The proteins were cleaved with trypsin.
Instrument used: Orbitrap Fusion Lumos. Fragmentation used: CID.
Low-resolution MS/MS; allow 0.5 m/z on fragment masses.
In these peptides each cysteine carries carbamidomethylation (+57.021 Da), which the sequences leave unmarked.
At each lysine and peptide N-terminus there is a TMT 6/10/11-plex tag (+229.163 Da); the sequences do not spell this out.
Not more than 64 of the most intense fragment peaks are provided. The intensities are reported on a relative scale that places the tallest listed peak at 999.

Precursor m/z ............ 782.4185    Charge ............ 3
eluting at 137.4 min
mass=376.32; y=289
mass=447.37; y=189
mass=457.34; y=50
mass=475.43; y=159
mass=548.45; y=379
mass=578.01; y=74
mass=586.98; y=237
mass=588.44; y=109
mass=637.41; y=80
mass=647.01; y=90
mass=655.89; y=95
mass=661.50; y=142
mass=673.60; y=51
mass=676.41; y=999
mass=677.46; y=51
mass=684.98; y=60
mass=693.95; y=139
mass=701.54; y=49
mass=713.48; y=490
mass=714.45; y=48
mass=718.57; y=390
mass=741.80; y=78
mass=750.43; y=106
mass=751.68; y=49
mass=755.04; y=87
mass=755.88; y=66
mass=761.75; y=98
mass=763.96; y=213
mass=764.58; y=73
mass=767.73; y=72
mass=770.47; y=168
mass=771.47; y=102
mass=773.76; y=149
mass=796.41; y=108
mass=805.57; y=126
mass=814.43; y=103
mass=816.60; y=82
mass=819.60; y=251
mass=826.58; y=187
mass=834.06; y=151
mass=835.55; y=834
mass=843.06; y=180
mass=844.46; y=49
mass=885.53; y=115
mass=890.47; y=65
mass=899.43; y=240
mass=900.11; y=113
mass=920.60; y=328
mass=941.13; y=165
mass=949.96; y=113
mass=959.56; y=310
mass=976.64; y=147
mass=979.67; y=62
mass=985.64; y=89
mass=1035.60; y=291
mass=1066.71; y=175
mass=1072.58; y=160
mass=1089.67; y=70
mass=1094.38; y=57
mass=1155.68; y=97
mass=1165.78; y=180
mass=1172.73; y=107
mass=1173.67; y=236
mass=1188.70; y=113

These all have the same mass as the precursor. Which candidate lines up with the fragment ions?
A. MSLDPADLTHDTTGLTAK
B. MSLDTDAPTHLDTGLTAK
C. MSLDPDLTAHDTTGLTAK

A, sequence MSLDPADLTHDTTGLTAK. Series b and y, matched ions: 28 for A, 14 for B and 22 for C.

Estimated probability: 99%
Fragment annotation: 376.32 y1 | 447.37 y2 | 548.45 y3 | 578.01 y9-H2O++ | 586.98 y9++ | 637.41 y10++ | 647.01 b10-H2O++ | 655.89 b10++ | 661.50 y4 | 676.41 b4 | 677.46 b4 isotope | 684.98 y11-H2O++ | 693.95 y11++ | 701.54 y5-NH3 | 713.48 b11++ | 718.57 y5 | 755.04 b12-H2O++ | 763.96 b12++ | 805.57 b13-H2O++ | 814.43 b13++ | 819.60 y6 | 826.58 b6-H2O or y14-H2O++ | 834.06 b14-H2O++ | 835.55 y14++ | 843.06 b14++ | 844.46 b6 | 890.47 b15-H2O++ | 899.43 b15++ | 920.60 y7 | 949.96 b16++ or y16++ | 959.56 b7 | 976.64 b17-H2O++ | 985.64 b17++ | 1035.60 y8 | 1072.58 b8 | 1155.68 b9-H2O or y9-NH3 | 1172.73 y9 | 1173.67 b9